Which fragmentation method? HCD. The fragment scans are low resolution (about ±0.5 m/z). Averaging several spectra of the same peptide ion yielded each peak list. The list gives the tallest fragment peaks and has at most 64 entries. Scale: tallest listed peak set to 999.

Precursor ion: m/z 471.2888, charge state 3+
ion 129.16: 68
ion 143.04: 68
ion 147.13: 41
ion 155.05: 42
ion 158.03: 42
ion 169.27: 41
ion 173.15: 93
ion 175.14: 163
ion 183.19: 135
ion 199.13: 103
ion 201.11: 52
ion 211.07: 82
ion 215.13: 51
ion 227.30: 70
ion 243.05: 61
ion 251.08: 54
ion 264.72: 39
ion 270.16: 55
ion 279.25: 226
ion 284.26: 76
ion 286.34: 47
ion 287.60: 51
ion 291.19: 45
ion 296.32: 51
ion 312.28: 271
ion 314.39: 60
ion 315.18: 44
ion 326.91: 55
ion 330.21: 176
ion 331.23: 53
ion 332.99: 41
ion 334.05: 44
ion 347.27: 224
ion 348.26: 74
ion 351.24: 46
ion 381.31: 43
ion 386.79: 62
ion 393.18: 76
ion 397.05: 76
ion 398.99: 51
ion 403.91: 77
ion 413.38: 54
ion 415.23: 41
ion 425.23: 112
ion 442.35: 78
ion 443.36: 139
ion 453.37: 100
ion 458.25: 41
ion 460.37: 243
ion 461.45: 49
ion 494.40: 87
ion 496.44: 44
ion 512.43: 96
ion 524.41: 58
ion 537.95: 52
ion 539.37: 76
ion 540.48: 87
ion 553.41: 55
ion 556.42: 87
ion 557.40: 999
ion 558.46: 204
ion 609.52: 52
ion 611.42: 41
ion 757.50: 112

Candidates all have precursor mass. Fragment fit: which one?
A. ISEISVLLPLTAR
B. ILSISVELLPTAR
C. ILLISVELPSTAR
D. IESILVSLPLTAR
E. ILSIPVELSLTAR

Which one? D, IESILVSLPLTAR. Matched b and y fragment ions: 8 for A, 6 for B, 6 for C, 10 for D and 7 for E.

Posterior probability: 99%
Fragment annotation: y1 at 175.14 | b3-H2O at 312.28 | b3 at 330.21 | y3 at 347.27 | b4-H2O at 425.23 | y4-H2O at 442.35 | b4 or y4-NH3 at 443.36 | y4 at 460.37 | y4 isotope at 461.45 | b5 at 556.42 | y5 at 557.40 | y5 isotope at 558.46 | y7 at 757.50